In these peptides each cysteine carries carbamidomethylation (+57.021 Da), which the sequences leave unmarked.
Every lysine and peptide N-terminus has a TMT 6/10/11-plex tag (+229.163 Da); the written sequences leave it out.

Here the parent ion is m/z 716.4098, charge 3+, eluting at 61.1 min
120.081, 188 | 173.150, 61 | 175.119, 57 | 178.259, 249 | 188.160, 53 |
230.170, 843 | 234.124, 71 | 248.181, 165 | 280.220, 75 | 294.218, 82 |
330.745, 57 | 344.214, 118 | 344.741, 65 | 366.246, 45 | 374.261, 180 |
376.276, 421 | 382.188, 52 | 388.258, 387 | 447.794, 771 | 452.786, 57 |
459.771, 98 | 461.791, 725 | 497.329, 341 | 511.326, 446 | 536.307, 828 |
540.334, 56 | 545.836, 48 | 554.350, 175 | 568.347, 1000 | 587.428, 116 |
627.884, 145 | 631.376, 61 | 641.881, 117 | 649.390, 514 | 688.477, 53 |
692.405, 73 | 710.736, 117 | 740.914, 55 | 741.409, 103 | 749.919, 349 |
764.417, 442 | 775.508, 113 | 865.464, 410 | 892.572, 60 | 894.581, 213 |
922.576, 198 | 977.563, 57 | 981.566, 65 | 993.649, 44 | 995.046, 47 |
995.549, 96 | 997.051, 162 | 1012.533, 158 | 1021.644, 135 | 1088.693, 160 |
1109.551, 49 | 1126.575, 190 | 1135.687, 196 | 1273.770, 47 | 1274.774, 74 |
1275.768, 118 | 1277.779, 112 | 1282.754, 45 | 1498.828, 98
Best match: KTSFVNFTDICK
Conf.: 99%
Formula: C89[13C]12H162N19[15N]3O26S
Calculated monoisotopic mass: 2146.2065 Da
Error: +0.5 ppm
Matched intensity: 70%
Bonds covered: 11 of 11
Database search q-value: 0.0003
Observed mass: 2146.208 Da
Peaks accounted for:
b(6)++	568.347
whole tag	230.170
y(2)	536.307
b(4)++	461.791
y(3)	649.390
b(5)++	511.326
y(4)	764.417
y(1)	376.276
y(5)	865.464
b(3)++	388.258
b(9)++	749.919
a(4)	894.581
b(4)	922.576
b(6)	1135.687
y(7)	1126.575
immonium F	120.081
y(6)	1012.533
b(5)	1021.644
p-NH3+++	710.736
b(7)++	641.881
b(1)	587.428
b(3)	775.508
b(9)-NH3++	741.409
b(9)	1498.828
b(1)++	294.218
b(8)++	692.405
b(2)++	344.741
y(3)-H2O	631.376
b(4)-H2O++	452.786
b(9)-H2O++	740.914
b(2)	688.477
y(7)-NH3	1109.551
b(7)	1282.754
a(5)	993.649

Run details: This one is from Cricetulus griseus. Sample conditions: tmt channels: CHO-K1-IgG cells, CHL-YN-IgG cells, lung tissue (triplicates); fraction: 23. enzyme=trypsin. Fragment spectra were generated by HCD and measured on Orbitrap Fusion Lumos.